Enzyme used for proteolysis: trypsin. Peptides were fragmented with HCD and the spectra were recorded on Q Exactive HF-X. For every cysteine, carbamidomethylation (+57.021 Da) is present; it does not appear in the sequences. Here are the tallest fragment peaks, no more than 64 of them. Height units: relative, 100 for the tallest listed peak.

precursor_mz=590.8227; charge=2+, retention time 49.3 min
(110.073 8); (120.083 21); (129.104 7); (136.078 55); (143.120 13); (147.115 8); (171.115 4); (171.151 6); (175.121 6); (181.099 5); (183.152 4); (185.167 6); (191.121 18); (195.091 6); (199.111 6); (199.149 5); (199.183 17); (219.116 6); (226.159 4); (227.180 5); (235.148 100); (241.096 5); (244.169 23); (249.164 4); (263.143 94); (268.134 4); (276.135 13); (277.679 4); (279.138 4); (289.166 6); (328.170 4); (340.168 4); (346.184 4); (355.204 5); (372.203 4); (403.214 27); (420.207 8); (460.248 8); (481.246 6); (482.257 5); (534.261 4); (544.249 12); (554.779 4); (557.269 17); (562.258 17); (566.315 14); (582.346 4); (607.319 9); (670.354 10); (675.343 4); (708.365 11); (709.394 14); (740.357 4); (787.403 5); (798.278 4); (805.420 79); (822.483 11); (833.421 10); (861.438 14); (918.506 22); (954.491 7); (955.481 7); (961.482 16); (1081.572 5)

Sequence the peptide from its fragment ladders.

Taking the precursor at m/z 590.8227 with its charge of 2+, we get a neutral mass of 1179.631 Da.

y ions read from the C-terminal end; the starting point is water plus a proton (19.018):
y1 147.115: +128.097 = K
y2 244.169: +97.054 = P
y4 460.248: +216.079 = possibly D + T, or E + S (order not shown)
y5 607.319: +147.071 = F
y6 708.365: +101.046 = T
y7 805.420: +97.055 = P
y8 918.506: +113.086 = L/I
y9 1081.572: +163.066 = Y
Gap from the last y ion to MH+: 99.07 = V

That gives VYLPTF<216.079>PK; these steps do not settle the rest. Leu and Ile weigh the same, so both are written L.

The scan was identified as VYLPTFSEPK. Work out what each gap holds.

216.079: SE, 216.075 by calculation
Total: 1179.618 Da calculated, 1179.631 Da from the precursor.

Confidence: 99%
Annotated peaks:
120.083,imm. F
129.104,y1-H2O+
136.078,imm. Y
147.115,y1+
171.115,PT-CO internal
181.099,PT-H2O internal
199.111,PT internal
226.159,y2-H2O+
235.148,a2+
244.169,y2+
263.143,b2+
328.170,PTF-H2O internal
346.184,PTF internal
355.204,y3-H2O+
403.214,y7++
460.248,y4+
562.258,PTFSE internal
607.319,y5+
708.365,y6+
787.403,y7-H2O+
805.420,y7+
918.506,y8+
1081.572,y9+